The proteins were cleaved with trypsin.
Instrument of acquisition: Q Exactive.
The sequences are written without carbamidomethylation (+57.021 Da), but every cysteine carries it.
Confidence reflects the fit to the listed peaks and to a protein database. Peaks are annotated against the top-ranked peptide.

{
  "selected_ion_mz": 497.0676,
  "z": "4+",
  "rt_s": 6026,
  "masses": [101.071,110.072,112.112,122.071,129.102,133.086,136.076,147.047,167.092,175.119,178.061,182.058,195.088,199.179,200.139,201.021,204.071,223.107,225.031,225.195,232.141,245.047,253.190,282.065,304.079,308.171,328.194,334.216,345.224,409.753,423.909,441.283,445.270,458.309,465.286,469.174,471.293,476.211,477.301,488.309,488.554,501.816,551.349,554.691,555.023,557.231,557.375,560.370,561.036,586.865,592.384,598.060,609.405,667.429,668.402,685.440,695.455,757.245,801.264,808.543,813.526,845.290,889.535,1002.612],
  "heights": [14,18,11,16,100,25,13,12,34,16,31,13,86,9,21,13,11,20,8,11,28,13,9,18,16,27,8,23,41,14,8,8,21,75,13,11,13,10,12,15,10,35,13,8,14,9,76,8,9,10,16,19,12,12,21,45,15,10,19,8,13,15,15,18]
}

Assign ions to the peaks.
[(175.12, "y(1) +R"), (232.14, "y(2) +G"), (345.22, "y(3) +L"), (458.31, "y(4) +L"), (557.38, "y(5) +V"), (685.44, "y(6) +Q"), (813.53, "y(7) +K"), (195.09, "b(2) +GH"), (308.17, "b(3) +L"), (409.75, "b(8)²⁺"), (889.54, "b(9) +A"), (445.27, "b(9)²⁺"), (1002.61, "b(10) +I"), (501.82, "b(10)²⁺"), (551.35, "b(11)²⁺ +V"), (586.87, "b(12)²⁺ +A"), (328.19, "y(3)-NH3"), (441.28, "y(4)-NH3"), (668.40, "y(6)-NH3"), (167.09, "a(2)"), (200.14, "int(AK)"), (101.07, "immonium Q"), (110.07, "immonium H")]

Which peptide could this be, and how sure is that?
GHLLGRLAAIVAKQVLLGR
Confidence: 0.99
Alternative assignments: none found

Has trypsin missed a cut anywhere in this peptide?
Yes; the enzyme missed 2, after R6 and K13.

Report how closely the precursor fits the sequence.
From the calculated m/z, 497.0678, an error of -0.4 ppm follows.